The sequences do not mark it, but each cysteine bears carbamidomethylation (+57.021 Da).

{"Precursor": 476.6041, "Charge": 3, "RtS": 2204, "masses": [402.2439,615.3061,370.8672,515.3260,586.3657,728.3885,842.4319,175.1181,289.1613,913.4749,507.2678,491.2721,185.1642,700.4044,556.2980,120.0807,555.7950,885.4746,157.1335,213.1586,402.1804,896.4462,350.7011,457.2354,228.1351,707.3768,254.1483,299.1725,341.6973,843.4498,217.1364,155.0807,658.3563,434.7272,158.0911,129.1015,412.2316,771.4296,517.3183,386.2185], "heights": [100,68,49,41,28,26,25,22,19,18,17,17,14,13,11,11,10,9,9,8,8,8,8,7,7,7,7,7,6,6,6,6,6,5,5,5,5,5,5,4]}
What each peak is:
175.1181 → y1 +R
289.1613 → y2 +N
402.2439 → y3 +I
515.3260 → y4 +I
586.3657 → y5 +A
700.4044 → y6 +N
350.7011 → y6++
615.3061 → b5
728.3885 → b6 +L
842.4319 → b7 +N
913.4749 → b8 +A
457.2354 → b8++
158.0911 → y1-NH3
896.4462 → b8-NH3
885.4746 → a8
228.1351 → int LN
299.1725 → int LNA
Interpretation: LRETDLNAIINR
Confidence in the match: almost certain
PTMs: none | Chemical formula: C60H106N20O20 | Intensity explained: 64% | Backbone bonds with an ion: 7 of 11 | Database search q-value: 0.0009 | Source protein: Serrate RNA effector molecule homolog (srrt-1, Q966L5) | Location: 332-343 | Species: Caenorhabditis elegans | Observed mass: 1426.790 Da

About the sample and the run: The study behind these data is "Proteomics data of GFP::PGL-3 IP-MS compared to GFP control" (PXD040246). Origin (species): Caenorhabditis elegans. Recorded for this sample: material: embryos; treatment: heat stress (26 °C); extract: GFP-Trap immunoprecipitation. Enzyme: trypsin. Setup: Orbitrap Exploris 480, HCD.